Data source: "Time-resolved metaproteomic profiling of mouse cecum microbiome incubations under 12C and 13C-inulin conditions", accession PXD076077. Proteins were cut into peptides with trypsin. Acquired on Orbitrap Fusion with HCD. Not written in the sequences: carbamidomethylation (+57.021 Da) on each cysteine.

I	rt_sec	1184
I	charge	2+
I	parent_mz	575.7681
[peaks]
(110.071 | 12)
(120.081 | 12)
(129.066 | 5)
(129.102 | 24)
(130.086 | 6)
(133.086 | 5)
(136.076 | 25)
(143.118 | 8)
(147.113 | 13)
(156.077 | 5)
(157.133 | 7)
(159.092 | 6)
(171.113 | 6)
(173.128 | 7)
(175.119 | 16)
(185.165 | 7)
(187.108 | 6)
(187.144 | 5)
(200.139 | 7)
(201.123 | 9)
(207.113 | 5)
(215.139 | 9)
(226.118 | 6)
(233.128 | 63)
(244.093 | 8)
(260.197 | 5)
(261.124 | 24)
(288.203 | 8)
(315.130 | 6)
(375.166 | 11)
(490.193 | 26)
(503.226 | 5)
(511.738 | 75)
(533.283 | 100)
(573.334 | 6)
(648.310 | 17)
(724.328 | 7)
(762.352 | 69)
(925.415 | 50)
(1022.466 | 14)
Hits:
- GAPYNDPNFR, very high, 99%
Elemental formula: C51H71N15O16 | Backbone bonds with an ion: 6 of 9 | Neutral mass: 1149.522 Da | Order not fixed by the main ion series: G1-A2, P7-F9
Annotated peaks:
imm. F	120.081
b2	129.066
imm. Y	136.076
y1	175.119
b3	226.118
int(PY-CO)	233.128
int(PY)	261.124
int(PYN)	375.166
int(PYND)	490.193
b5	503.226
y8^2	511.738
y4	533.283
y5	648.310
y6	762.352
y7	925.415
y8	1022.466